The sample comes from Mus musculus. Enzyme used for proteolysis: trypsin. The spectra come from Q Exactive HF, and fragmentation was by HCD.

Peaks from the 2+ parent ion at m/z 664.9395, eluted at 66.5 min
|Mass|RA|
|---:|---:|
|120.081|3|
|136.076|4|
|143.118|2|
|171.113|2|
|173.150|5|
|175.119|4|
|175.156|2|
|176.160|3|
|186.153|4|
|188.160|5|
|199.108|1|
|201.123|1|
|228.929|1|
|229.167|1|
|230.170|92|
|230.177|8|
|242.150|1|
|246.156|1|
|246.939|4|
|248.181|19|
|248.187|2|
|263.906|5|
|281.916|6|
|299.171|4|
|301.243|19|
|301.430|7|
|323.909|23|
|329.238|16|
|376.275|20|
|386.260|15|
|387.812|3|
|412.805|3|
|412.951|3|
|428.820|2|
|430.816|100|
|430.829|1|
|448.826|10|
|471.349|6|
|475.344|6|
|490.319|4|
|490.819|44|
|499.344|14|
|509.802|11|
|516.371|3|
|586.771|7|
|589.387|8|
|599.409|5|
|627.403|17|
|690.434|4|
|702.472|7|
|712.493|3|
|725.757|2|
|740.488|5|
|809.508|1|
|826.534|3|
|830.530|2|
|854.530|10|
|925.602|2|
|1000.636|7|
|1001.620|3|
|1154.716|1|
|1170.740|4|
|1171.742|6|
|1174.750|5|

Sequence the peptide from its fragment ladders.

The 2+ precursor at m/z 664.9395 corresponds to a neutral mass of 1327.864 Da.

y series, C-terminal residue first, counted from water plus a proton (19.018):
y1 376.275: +357.257 = K(+229.16)
y2 475.344: +99.069 = V
y3 589.387: +114.043 = N
y4 702.472: +113.085 = L/I
y5 830.530: +128.058 = Q
y7 1000.636: +170.106 = a gap that may be A + V, or G + L/I (this step gives no order)
Last y -> MH+ (whole peptide): 328.24 = V with the terminal +229.16

Beginning at a proton (1.007), read the b ions from the N-terminus:
b1 329.238: +328.231 = V with the terminal +229.16
b2 386.260: +57.022 = G
b3 499.344: +113.084 = L/I
b4 627.403: +128.059 = Q
b5 740.488: +113.085 = L/I
b6 854.530: +114.042 = N
(MH+ - H2O) less the final b ion: 456.33 = a gap that may be K(+229.16) + V (this step gives no order)

[+229.1629]-VGLQLNVK[+229.1629] matches; calculated mass 1327.859 Da. Note that the steps do not separate L from I.

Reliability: 0.99
Labelled peaks: 230.170 -> intact tag, 376.275 -> y1, 301.243 -> a1, 627.403 -> b4, 329.238 -> b1, 386.260 -> b2, 499.344 -> b3, 854.530 -> b6, 589.387 -> y3, 702.472 -> y4, 1000.636 -> y7, 475.344 -> y2, 471.349 -> a3, 740.488 -> b5, 599.409 -> a4, 299.171 -> internal-GLQ, 712.493 -> a5, 826.534 -> a6, 830.530 -> y5